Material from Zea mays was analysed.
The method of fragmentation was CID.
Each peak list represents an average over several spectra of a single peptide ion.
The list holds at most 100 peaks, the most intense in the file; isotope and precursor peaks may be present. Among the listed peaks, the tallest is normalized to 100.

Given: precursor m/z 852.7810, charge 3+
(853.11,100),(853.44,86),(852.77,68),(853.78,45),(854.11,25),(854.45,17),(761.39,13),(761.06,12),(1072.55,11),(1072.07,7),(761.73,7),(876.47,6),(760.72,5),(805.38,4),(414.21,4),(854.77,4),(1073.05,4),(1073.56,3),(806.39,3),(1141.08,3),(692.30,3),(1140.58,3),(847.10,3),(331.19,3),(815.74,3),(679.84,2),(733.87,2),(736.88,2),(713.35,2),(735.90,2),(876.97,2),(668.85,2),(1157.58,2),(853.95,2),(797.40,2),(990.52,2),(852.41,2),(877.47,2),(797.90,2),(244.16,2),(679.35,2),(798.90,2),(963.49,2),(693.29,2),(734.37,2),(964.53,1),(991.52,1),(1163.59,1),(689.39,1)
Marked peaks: y(2)+ +PK 244.16 | y(3)+ +S 331.19 | y(11)++ 679.35 | y(12)++ +L 735.90 | y(15)++ +PLA 876.47 | y(17)++ +DL 990.52 | y(18)++ +Y 1072.07 | y(19)++ +H 1140.58 | y(19)+++ 760.72 | b(3)+ +LYH 414.21 | b(5)+ +YD 692.30 | b(6)+ +L 805.38 | b(11)++ 668.85 | b(13)++ +EQ 797.40 | precursor-NH3+++ 847.10 | precursor+++ 852.77 | y(11)++ M+1 679.84 | y(19)+++ M+1 761.06 | y(19)+++ M+2 761.39 | y(19)+++ M+3 761.73 | b(13)++ M+1 797.90 | b(6)+ M+1 806.39 | precursor+++ M+1 853.11 | precursor+++ M+2 853.44 | precursor+++ M+3 853.78 | y(15)++ M+1 876.97 | y(15)++ M+2 877.47 | y(18)++ M+1 1072.55 | y(18)++ M+2 1073.05 | y(18)++ M+3 1073.56 | y(19)++ M+1 1141.08
Best match: LYHYDLPLALHEQYLGWLSPK 99%
PTMs: none | Formula: C124H178N28O31 | Calculated mass: 2555.3213 Da | Cleavages seen: 11 of 20